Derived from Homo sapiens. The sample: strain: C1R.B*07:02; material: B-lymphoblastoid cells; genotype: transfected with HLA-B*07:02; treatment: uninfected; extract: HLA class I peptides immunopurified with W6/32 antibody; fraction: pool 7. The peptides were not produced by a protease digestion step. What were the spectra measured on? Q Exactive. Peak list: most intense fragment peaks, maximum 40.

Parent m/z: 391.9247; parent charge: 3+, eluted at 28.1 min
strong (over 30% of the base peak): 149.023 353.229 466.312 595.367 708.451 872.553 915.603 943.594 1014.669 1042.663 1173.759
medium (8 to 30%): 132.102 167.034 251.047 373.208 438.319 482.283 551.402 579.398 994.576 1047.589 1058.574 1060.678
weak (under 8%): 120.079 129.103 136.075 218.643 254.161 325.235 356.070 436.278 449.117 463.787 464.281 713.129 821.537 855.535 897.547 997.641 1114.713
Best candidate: RPVLIHRAVL
Est. probability: 99%
Mods: none; Error: +1.4 ppm; Backbone bonds with an ion: 7 of 9; From protein: Threonine--tRNA ligase, mitochondrial (TARS2, Q9BW92); Residues: 580-589; Protein's organism: Homo sapiens
Peaks accounted for:
mz,ion
132.102,y1
254.161,b2
325.235,a3
353.229,b3
438.319,a4
463.787,b8-NH3²⁺
466.312,b4
551.402,a5
579.398,b5
595.367,y5
708.451,y6
821.537,y7
855.535,b7-NH3
872.553,b7
915.603,a8
943.594,b8
1014.669,a9
1042.663,b9
1173.759,prec